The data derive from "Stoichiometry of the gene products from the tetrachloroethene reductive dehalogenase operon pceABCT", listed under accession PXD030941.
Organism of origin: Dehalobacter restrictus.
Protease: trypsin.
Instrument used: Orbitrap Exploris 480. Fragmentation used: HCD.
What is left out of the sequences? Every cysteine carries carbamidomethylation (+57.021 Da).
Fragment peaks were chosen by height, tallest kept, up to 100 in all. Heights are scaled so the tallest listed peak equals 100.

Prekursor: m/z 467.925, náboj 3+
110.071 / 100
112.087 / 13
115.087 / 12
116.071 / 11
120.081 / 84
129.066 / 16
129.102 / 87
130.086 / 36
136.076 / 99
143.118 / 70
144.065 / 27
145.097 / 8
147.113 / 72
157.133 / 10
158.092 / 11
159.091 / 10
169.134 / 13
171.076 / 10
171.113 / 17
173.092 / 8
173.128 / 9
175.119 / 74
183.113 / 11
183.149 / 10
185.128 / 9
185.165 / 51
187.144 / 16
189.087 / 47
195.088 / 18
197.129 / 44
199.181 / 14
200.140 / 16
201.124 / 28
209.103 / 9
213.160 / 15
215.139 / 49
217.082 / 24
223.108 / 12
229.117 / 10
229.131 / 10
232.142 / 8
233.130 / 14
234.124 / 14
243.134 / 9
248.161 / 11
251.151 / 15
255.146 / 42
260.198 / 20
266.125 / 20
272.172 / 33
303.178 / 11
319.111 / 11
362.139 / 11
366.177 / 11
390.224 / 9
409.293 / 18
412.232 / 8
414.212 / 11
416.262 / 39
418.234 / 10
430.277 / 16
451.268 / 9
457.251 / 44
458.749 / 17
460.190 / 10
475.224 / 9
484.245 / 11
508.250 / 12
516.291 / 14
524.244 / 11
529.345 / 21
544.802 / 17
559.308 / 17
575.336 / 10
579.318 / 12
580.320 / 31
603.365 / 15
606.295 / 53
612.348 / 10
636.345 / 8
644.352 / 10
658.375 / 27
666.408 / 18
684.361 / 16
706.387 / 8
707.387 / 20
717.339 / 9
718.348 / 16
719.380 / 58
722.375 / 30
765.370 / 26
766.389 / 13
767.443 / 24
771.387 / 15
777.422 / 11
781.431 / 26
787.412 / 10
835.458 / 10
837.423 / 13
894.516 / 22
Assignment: ELAGHLDHLLQR - near certain
Calculated monoisotopic mass: 1400.7524 Da
Matched intensity: 23%
Bond coverage: 10 of 11
Protein: MarR family transcriptional regulator (GQ588_13150, A0A857DKP3)
Residues: 6-17
Measured neutral mass: 1400.753 Da
Order taken from the database: E1-L2
Fragment assignments: 110.071 (immonium H), 175.119 (y1), 215.139 (a2), 416.262 (y3), 580.320 (y10++), 781.431 (y6), 894.516 (y7), 529.345 (y4), 266.125 (int. AGH), 666.408 (y5), 544.802 (y9++), 718.348 (b7-H2O), 516.291 (y8++), 112.087 (immonium R-NH3), 508.250 (b5), 158.092 (y1-NH3), 366.177 (int. HLD), 303.178 (y2), 243.134 (b2)